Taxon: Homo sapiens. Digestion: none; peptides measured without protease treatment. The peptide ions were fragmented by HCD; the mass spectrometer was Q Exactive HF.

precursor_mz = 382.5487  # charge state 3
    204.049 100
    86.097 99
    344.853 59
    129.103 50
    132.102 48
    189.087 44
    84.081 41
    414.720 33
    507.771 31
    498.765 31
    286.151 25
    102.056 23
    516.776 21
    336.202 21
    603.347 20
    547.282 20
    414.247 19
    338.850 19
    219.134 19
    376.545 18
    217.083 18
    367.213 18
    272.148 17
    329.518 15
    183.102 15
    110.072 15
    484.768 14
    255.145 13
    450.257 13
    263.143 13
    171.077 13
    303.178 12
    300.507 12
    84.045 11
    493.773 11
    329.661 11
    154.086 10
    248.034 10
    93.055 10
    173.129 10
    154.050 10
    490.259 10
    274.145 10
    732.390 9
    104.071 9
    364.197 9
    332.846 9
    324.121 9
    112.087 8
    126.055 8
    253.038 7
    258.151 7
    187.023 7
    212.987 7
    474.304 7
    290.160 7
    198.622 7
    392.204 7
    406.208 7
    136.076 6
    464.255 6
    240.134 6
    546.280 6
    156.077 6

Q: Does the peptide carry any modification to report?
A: No modifications to list.

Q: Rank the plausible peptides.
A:
1. REKEERVSL [very strong, 99%]

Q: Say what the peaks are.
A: immonium E-H2O at 84.045; immonium K-NH3 at 84.081; immonium L/I at 86.097; immonium E at 102.056; immonium R-NH3 at 112.087; y1 at 132.102; b3-H2O++ at 198.622; y2 at 219.134; b4-H2O++ at 263.143; b4++ at 272.148; b2 at 286.151; parent-H2O+++ at 376.545; b6-NH3++ at 406.208; b3 at 414.247; b6++ at 414.720; b7++ at 464.255; y4 at 474.304; b8-H2O++ at 498.765; b8++ at 507.771; y5 at 603.347; y6 at 732.390

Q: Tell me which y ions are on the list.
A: y1, y2, y4, y5 and y6.

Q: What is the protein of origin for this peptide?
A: Protocadherin Fat 4 (FAT4, Q6V0I7), residues 3363 to 3371.